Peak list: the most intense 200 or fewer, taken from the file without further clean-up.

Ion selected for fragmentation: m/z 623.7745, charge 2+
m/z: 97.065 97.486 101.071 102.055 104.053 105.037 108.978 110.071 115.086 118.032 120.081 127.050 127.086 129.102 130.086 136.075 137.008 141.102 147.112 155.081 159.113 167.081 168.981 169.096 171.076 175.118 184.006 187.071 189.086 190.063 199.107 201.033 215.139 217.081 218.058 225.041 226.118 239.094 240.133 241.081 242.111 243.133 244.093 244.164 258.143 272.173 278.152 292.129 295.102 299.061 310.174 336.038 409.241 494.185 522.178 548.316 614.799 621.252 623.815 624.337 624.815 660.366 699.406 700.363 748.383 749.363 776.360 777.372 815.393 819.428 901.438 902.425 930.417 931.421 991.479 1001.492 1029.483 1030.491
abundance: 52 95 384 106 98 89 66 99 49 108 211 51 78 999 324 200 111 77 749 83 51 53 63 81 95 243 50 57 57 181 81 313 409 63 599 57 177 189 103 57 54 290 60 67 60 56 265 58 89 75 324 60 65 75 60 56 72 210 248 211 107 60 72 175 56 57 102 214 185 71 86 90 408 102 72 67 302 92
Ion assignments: F immonium at 120.081; y1-H2O at 129.102; y1-NH3 at 130.086; Y immonium at 136.075; y1 at 147.112; a2 at 190.063; b2 at 218.058; int(SGF) at 292.129; y2 at 310.174; y3 at 409.241; y6 at 700.363; y7 at 815.393; y8 at 930.417; y8 13C at 931.421; y9 at 1029.483; y9 13C at 1030.491
Candidate sequences:
- GC[Carbamidomethyl]VDDSGFVYK (99%)
Theoretical neutral mass: 1245.5336 Da

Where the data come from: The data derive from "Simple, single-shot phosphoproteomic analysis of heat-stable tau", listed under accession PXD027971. Species listed for the study: Macaca mulatta and Rattus norvegicus. Sample conditions: material: dorsolateral prefrontal cortex; time: 25.3 years of age; age group: aged; extract: heat-stable fraction, total lysate (unenriched). The sample was digested using trypsin. Note that the instrument was Q Exactive.